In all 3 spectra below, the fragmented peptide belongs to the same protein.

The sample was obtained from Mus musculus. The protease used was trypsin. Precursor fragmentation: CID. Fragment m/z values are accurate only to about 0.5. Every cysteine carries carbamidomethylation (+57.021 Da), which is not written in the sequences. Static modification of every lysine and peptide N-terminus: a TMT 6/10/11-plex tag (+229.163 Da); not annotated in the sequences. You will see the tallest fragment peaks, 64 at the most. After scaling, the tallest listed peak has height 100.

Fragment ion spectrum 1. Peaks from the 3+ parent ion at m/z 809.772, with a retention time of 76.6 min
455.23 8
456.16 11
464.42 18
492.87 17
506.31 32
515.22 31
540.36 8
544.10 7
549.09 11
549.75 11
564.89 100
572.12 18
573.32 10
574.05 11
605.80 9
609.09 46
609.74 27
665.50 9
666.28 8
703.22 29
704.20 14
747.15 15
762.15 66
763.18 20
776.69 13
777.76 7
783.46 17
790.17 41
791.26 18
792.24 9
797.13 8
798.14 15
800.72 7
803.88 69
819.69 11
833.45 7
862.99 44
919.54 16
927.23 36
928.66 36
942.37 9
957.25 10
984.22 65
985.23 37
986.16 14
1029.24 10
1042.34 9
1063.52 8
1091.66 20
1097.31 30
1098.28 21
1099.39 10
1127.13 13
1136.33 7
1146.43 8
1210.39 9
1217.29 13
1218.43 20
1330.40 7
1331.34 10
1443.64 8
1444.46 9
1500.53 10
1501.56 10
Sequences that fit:
1. GQEFAPTSVAIIGHSMGGLVAR	near certain, 99%
Ion assignments:
mz,ion
803.88,p-H2O(3+)
762.15,b5
984.22,y10
609.09,b10(2+)
862.99,b15(2+)
790.17,y8
927.23,y9
928.66,b16(2+)
515.22,y5
1097.31,y11
703.22,y7
1098.28,y11 isotope
763.18,b5 isotope
1091.66,b20(2+)
572.12,y6
791.26,y8 isotope
704.20,y7 isotope
1127.13,b21(2+)
1217.29,b10
549.09,y11(2+)
819.69,b14(2+)
957.25,b17(2+)
1501.56,b13 isotope
1500.53,b13
1029.24,b8-H2O
1042.34,b19(2+)
1210.39,y12
605.80,y12(2+)
665.50,b11(2+) or y20-H2O(3+)
1444.46,b12 isotope
942.37,y19(2+)
1146.43,b9
1443.64,b12
1330.40,b11
833.45,y17(2+)
544.10,b3

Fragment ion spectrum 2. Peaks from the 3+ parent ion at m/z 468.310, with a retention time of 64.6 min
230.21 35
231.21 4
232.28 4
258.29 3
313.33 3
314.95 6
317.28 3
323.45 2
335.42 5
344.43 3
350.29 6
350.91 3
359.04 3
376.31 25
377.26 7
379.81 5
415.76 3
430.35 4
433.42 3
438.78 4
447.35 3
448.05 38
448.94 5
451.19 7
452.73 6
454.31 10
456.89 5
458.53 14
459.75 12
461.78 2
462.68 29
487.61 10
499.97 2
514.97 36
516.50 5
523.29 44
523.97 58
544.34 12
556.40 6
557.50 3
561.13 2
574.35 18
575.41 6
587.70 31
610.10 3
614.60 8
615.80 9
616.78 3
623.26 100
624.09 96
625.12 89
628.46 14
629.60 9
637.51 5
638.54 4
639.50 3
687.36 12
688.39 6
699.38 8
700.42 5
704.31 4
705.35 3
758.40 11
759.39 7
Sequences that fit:
1. SIGSIALRK	near certain, 99%
Ion assignments:
mz,ion
462.68,p-H2O(3+)
376.31,y1
574.35,b4
628.46,y3-NH3
544.34,y8(2+)
687.36,b5
758.40,b6
487.61,y7(2+)
377.26,y1 isotope
759.39,b6 isotope
688.39,b5 isotope
575.41,b4 isotope
430.35,b2
317.28,b1

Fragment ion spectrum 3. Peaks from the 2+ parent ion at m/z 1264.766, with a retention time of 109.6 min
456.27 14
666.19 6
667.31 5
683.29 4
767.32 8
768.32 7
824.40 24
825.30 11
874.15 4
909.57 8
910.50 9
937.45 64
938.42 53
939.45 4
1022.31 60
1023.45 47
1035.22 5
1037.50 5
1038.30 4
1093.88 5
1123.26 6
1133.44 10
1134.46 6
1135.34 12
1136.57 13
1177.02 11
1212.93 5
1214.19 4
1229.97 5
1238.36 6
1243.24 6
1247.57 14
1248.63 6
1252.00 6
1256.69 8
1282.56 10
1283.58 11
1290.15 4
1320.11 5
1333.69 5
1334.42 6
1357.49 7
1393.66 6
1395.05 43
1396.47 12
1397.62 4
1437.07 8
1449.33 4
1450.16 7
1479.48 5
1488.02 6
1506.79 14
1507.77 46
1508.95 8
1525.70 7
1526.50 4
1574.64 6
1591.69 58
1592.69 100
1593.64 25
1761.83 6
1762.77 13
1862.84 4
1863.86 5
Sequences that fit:
1. ILPLTGIPVLFLPGNAGSYK	near certain, 99%
Ion assignments:
mz,ion
937.45,b7
1022.31,y8
1591.69,y13
1023.45,y8 isotope
824.40,b6
1506.79,b12
456.27,b2
1135.34,y9
825.30,b6 isotope
1133.44,b9
1282.56,y10
1256.69,p-NH3(2+)
767.32,b5
909.57,a7
1574.64,y13-NH3
1761.83,y15
1134.46,b9 isotope
1393.66,b11
1863.86,y16 isotope
1862.84,y16
683.29,y4

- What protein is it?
  GPI inositol-deacylase (Pgap1, Q3UUQ7).

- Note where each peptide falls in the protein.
  ILPLTGIPVLFLPGNAGSYK (80-99), SIGSIALRK (103-111), GQEFAPTSVAIIGHSMGGLVAR (160-181).

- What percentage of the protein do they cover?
  Coverage: 51 of 922 residues, 6%.